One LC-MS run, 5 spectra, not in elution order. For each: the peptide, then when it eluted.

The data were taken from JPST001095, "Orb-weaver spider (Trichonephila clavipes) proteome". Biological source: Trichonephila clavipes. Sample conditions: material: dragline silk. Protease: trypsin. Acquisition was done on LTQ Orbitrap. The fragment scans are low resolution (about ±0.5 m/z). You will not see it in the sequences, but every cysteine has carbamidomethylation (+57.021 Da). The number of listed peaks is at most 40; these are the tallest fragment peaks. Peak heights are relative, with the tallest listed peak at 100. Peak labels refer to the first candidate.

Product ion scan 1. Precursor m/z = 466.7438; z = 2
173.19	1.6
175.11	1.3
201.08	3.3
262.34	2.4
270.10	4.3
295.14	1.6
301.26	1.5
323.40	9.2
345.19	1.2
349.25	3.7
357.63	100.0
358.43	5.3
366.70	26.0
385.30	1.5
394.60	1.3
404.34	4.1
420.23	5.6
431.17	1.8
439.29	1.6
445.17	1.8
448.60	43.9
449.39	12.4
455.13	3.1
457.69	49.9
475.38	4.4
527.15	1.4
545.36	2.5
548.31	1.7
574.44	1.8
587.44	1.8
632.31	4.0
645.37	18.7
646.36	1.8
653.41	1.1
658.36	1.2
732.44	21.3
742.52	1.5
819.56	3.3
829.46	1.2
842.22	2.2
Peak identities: precursor-H2O 2+ at 457.69, y7 2+ at 366.70, y7 at 732.44, y6 at 645.37, y6 2+ at 323.40, y4 at 420.23, b3-H2O at 270.10, y3 at 349.25, b2 at 201.08, y8 at 819.56, y2 at 262.34, y6 iso1 at 646.36, b4 at 385.30
Sequences that fit:
1. LSSPQASSR (0.99)
Recorded at 39.5 min

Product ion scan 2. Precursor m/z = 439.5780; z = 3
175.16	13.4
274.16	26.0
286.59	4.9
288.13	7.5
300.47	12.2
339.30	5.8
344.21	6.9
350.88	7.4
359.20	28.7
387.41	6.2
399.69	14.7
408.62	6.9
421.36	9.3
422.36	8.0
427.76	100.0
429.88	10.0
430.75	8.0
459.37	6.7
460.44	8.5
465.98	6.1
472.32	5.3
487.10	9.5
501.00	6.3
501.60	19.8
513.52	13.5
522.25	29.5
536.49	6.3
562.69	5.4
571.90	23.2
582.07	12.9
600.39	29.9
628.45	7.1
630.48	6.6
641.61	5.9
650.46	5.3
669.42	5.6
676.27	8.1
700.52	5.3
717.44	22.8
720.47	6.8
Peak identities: b6 at 600.39, b10 2+ at 522.25, y6 2+ at 359.20, y2 at 274.16, b11 2+ at 571.90, y6 at 717.44, b10-H2O 2+ at 513.52, y1 at 175.16, b7 2+ at 344.21, y5 at 630.48, y3 at 387.41, b7-H2O at 669.42
Sequences that fit:
1. QVASTLSENLVR (0.99)
Recorded at 71.0 min

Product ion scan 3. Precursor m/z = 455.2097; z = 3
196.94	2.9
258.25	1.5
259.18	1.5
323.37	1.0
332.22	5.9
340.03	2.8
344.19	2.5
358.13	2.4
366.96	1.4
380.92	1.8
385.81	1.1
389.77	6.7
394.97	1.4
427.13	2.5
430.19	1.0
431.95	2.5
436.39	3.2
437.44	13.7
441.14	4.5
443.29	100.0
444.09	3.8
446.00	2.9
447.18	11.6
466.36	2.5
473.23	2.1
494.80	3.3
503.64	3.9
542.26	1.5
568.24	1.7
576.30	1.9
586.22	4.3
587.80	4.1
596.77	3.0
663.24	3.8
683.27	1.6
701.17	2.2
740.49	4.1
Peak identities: y7-H2O 2+ at 437.44, y3 at 447.18, y6 2+ at 389.77, y5 2+ at 332.22, b6 at 586.22, y8 2+ at 503.64, y5 at 663.24, y10 2+ at 596.77, b4-H2O at 340.03, b4 at 358.13, b7 at 701.17, b5 at 473.23
Sequences that fit:
1. GNSVDIDSEWNK (0.99)
Recorded at 70.3 min

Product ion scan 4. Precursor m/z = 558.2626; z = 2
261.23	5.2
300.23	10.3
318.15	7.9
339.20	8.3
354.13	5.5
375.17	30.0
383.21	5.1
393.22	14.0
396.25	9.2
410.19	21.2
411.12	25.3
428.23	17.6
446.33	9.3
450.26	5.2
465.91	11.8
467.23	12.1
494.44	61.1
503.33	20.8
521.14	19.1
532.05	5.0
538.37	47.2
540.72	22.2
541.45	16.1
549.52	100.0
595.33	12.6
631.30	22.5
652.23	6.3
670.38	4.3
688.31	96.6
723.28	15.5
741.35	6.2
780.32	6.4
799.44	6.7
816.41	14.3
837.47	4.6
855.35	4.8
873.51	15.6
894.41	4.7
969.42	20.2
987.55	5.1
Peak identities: precursor-H2O 2+ at 549.52, y10 at 688.31, y14 2+ at 494.44, y5 at 375.17, b6-NH3 at 411.12, y9 at 631.30, b6-H2O at 410.19, y7 at 503.33, b15 at 969.42, b6 at 428.23, y12 at 873.51, b11-H2O at 723.28, y11 at 816.41, b9-H2O at 595.33, b7-H2O at 467.23, y13 2+ at 465.91, b5 or y4-H2O at 300.23, y6 at 446.33, y4 at 318.15, y11-NH3 at 799.44, b12-H2O at 780.32, b10-H2O at 652.23, b11 at 741.35, y3 at 261.23, y14 at 987.55, b13 at 855.35, b14-H2O at 894.41, b13-H2O at 837.47
Sequences that fit:
1. GAGGGQGAGGAGGGGK (0.99)
Recorded at 34.5 min

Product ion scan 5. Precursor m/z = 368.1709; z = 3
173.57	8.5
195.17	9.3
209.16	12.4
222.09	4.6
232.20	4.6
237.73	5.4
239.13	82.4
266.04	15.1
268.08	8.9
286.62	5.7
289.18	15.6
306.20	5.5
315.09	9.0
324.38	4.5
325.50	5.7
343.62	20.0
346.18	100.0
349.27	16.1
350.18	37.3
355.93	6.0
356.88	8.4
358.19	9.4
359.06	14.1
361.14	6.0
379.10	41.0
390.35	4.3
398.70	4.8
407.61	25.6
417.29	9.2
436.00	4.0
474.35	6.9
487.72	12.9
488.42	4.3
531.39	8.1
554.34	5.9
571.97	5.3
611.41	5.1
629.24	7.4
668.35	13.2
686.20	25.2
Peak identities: y4 at 346.18, b12 2+ at 379.10, b13 2+ at 407.61, b11 at 686.20, b11 2+ at 343.62, y3 at 289.18, b11-H2O at 668.35, y14 2+ at 487.72, y5 2+ at 209.16, y5 at 417.29, b10 2+ at 315.09, y4 2+ at 173.57, y7 at 531.39, b10 at 629.24, y6 at 474.35, b9 2+ at 286.62, b10-H2O 2+ at 306.20, y6 2+ at 237.73, b13-H2O 2+ at 398.70, y2 at 232.20
Sequences that fit:
1. GAGGGGSGAGGAGGGR (0.99)
Recorded at 36.9 min